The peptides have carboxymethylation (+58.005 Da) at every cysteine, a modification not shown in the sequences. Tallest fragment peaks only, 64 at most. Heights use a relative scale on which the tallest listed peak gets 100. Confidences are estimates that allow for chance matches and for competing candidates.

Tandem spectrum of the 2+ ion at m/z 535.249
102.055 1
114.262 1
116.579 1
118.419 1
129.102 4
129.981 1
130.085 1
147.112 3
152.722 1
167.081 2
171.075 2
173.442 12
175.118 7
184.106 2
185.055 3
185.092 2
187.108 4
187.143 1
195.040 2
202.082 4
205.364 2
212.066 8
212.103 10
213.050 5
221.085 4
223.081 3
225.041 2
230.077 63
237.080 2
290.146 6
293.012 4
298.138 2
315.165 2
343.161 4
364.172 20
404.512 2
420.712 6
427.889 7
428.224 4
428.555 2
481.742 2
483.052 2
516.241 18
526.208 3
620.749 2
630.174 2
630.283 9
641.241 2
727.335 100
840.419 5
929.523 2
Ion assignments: immonium E 102.055, y1 175.118, internal PN-CO 184.106, a2 202.082, b2-H2O 212.066, internal PN 212.103, b2-NH3 213.050, b2 230.077, y2 290.146, a3 315.165, b3 343.161, y6++ 364.172, y7++ 420.712, y4 516.241, y5 630.283, y6 727.335, y7 840.419
Top candidate: DNLPNPEDR
Certainty: firm
Mods: none
Calculated mass: 1068.4836 Da
Matched intensity: 75%
Bond coverage: 6 of 8
Protein: Serotransferrin (TF, Q29443)
Protein positions: 235-243
Species: Bos taurus
Peptide ends: one end was not made by the enzyme
Residues whose order the peaks leave open: D1-N2, P6-E7

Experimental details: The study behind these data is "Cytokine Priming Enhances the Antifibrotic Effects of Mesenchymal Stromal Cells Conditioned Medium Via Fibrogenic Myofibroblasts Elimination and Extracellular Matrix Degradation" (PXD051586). Sample origin: Homo sapiens. Sample details: strain: adipose-derived mesenchymal stromal cells; material: conditioned medium; treatment: none (resting); extract: proteins retained on 3 kDa filter. The enzyme used for digestion was trypsin. The measurements were made on Orbitrap Fusion.